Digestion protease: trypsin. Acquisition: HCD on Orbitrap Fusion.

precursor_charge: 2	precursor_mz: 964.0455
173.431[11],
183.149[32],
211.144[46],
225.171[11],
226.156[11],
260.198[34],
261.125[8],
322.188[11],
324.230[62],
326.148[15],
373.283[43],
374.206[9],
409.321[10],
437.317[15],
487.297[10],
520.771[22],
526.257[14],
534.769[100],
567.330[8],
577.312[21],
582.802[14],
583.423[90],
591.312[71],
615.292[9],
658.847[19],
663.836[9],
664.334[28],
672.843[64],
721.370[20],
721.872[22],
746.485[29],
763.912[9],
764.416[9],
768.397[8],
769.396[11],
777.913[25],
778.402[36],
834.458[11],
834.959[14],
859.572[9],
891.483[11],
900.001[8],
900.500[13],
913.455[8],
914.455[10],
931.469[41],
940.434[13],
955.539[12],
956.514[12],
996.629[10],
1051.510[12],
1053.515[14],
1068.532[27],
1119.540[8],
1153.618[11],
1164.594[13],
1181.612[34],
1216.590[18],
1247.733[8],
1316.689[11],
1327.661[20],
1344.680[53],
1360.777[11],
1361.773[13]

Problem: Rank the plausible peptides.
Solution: KPNNLNSYHLYPILLK (confidence 0.99)

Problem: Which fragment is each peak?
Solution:
183.15  internal-PI-CO
211.14  internal-PI
226.16  b2
260.20  y2
261.13  internal-YP
322.19  b3-H2O
324.23  internal-PIL
326.15  internal-PNN
373.28  y3
437.32  internal-PILL
487.30  internal-LYPI
526.26  b9-NH3 2+
534.77  b9 2+
567.33  b5
582.80  b10-NH3 2+
583.42  y5
591.31  b10 2+
663.84  b11-H2O 2+
672.84  b11 2+
721.37  b12 2+
721.87  b12 2+ 13C
746.49  y6
769.40  b13-NH3 2+
777.91  b13 2+
834.46  b14 2+
834.96  b14 2+ 13C
859.57  y7
891.48  y15-NH3 2+
900.00  y15 2+
900.50  y15 2+ 13C
913.46  b8-H2O
931.47  b8
955.54  p-NH3 2+
996.63  y8
1051.51  b9-NH3
1068.53  b9
1153.62  a10
1164.59  b10-NH3
1181.61  b10
1316.69  a11
1327.66  b11-NH3
1344.68  b11
1360.78  y11
1361.77  y11 13C

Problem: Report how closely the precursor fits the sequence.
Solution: By calculation the m/z is 964.0436, which means an error of +1.9 ppm.

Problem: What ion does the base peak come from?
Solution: m/z 534.769 is identified as b9 2+, representing the first 9 residues (KPNNLNSYH), charge 2+.

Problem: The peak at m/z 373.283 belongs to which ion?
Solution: The peak at m/z 373.283 belongs to y3, i.e. the last 3 residues (LLK), charge 1+.

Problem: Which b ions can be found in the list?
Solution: b2, b5, b8, b9, b10, b11, b12, b13 and b14.